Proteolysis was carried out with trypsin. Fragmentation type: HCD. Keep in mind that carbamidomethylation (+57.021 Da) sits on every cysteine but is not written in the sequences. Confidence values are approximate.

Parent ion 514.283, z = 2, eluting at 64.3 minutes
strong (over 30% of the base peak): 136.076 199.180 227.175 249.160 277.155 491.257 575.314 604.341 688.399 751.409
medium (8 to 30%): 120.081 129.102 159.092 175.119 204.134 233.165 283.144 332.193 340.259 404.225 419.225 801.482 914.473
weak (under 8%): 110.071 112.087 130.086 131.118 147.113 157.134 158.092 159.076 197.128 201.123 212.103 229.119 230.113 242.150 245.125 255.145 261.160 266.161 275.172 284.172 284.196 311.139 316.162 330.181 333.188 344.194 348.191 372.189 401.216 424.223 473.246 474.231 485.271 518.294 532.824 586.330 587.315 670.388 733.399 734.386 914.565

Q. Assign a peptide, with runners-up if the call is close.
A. LYFLSAASR, probability 0.99

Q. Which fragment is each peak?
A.
- y7, 751.409
- a2, 249.160
- imm(Y), 136.076
- y5, 491.257
- y6, 604.341
- b2, 277.155
- imm(F), 120.081
- y1, 175.119
- y8, 914.473
- internal-FL-CO, 233.165
- y4, 404.225
- internal-YF-CO, 283.144
- y2-NH3, 245.125
- y7-H2O, 733.399
- y3-NH3, 316.162
- y1-NH3, 158.092
- b3, 424.223
- y3, 333.188
- internal-YF, 311.139
- internal-FL, 261.160
- internal-SAA-H2O, 212.103
- internal-LS, 201.123
- imm(R-NH3), 112.087
- y7-NH3, 734.386
- y5-H2O, 473.246
- internal-FLS, 348.191
- internal-FLS-H2O, 330.181
- internal-SAA, 230.113
- y5-NH3, 474.231
- internal-SA, 159.076
- y6-H2O, 586.330
- y6-NH3, 587.315

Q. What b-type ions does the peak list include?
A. b2 and b3.

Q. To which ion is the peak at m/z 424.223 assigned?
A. The signal at m/z 424.223 is annotated b3: the first 3 residues (LYF), charge 1+.

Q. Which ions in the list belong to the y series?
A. y1, y3, y4, y5, y6, y7 and y8.